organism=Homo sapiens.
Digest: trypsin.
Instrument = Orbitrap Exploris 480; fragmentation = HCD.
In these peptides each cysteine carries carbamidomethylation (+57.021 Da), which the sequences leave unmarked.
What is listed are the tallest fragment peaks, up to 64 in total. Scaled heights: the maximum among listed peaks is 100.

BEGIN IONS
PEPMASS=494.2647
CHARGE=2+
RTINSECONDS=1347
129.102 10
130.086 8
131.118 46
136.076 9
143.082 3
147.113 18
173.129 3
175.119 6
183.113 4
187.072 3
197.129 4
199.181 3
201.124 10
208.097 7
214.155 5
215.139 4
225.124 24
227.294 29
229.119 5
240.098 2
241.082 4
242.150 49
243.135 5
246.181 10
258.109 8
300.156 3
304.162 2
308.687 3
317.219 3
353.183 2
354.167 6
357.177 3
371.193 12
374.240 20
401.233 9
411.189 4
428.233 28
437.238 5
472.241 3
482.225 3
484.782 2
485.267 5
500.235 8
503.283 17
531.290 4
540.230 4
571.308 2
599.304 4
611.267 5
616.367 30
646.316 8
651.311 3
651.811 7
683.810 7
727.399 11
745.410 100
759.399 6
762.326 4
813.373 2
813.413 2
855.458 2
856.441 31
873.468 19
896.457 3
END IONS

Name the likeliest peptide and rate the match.
IEGEVRER (highly likely)

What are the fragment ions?
y1	175.119
y2	304.162
b2	243.135
b3	300.156
b7	813.413
b2-H2O	225.124
b4-H2O	411.189
a2	215.139

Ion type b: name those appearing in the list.
b2, b3 and b7.

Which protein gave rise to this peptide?
WASH complex subunit 5 (WASHC5, Q12768), residues 157 to 164.

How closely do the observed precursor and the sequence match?
Computed m/z 494.2645, giving +0.3 ppm error.

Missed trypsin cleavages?
Missed after R6; count 1.